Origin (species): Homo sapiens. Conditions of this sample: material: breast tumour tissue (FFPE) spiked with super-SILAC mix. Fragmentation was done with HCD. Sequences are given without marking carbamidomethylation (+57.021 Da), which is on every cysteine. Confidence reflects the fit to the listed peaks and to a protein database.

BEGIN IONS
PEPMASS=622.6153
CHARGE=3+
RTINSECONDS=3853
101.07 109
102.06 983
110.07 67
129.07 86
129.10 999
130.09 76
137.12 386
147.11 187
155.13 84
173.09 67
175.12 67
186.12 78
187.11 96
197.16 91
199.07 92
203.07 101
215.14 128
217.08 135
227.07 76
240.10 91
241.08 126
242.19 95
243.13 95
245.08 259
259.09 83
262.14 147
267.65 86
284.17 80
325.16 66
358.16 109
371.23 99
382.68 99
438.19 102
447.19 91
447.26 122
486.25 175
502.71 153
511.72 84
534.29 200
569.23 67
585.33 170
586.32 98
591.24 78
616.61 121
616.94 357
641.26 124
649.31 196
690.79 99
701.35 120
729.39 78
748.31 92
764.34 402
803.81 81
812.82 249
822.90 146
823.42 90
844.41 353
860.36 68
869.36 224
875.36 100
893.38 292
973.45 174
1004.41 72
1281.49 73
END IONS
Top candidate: KIEDVGSDEEDDSGKDK, probability 0.99
Modified residues: none
Monoisotopic mass: 1864.8174 Da
Explained intensity: 80%
Observed mass: 1864.824 Da
Order not shown by the fragments: G6-S7, G14-K15
Peak labels: [(147.11, "y1"), (262.14, "y2"), (447.26, "y4"), (534.29, "y5"), (267.65, "y5^2"), (649.31, "y6"), (325.16, "y6^2"), (764.34, "y7"), (382.68, "y7^2"), (893.38, "y8"), (447.19, "y8^2"), (511.72, "y9^2"), (569.23, "y10^2"), (1281.49, "y12"), (641.26, "y12^2"), (690.79, "y13^2"), (748.31, "y14^2"), (812.82, "y15^2"), (869.36, "y16^2"), (242.19, "b2"), (371.23, "b3"), (486.25, "b4"), (585.33, "b5"), (844.41, "b8"), (973.45, "b9"), (860.36, "b16^2"), (129.10, "y1-H2O"), (130.09, "y1-NH3"), (187.11, "y3-NH3^2"), (438.19, "y8-H2O^2"), (1004.41, "y9-H2O"), (502.71, "y9-H2O^2"), (616.61, "p-H2O^3"), (616.94, "p-NH3^3"), (186.12, "int GK"), (203.07, "int SD"), (215.14, "int IE-CO"), (217.08, "int ED-CO"), (227.07, "int ED-H2O"), (241.08, "int EE-H2O"), (243.13, "int IE"), (245.08, "int ED"), (259.09, "int EE"), (358.16, "int IED"), (102.06, "imm E")]